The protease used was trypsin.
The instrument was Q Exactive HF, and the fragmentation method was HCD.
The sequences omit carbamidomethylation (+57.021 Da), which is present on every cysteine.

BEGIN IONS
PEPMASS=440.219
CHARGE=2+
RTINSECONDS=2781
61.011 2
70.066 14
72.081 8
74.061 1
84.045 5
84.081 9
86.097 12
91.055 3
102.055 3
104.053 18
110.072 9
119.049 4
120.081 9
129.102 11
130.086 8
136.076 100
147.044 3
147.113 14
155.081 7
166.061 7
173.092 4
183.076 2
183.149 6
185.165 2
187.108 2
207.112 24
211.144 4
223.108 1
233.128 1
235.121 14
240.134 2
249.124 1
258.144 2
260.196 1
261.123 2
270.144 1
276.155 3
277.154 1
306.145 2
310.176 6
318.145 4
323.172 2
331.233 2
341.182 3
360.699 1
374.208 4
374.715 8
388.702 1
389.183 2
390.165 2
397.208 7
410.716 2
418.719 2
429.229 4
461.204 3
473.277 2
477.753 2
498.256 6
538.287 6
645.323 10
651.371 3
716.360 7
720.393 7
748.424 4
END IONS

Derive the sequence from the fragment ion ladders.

A neutral mass of 878.423 Da follows from the precursor at m/z 440.219 with charge 2+.

y ladder, starting at 19.018 for water plus a proton, read from the C-terminus:
y1 147.113: +128.095 = K
y2 310.176: +163.063 = Y
y3 397.208: +87.032 = S
y4 498.256: +101.048 = T
y5 645.323: +147.067 = F
y6 716.360: +71.037 = A
Difference between MH+ and the last y ion: 163.07 = Y

The match is YAFTSYK (calculated mass 878.417 Da).

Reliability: 90%
Marked peaks: 74.06 = Imm-T, 84.08 = Imm-K-NH3, 120.08 = Imm-F, 129.10 = y_1-H2O+, 130.09 = y_1-NH3+, 136.08 = Imm-Y, 147.11 = y_1+, 207.11 = a_2+, 249.12 = internal-FT, 310.18 = y_2+, 397.21 = y_3+, 498.26 = y_4+, 645.32 = y_5+, 716.36 = y_6+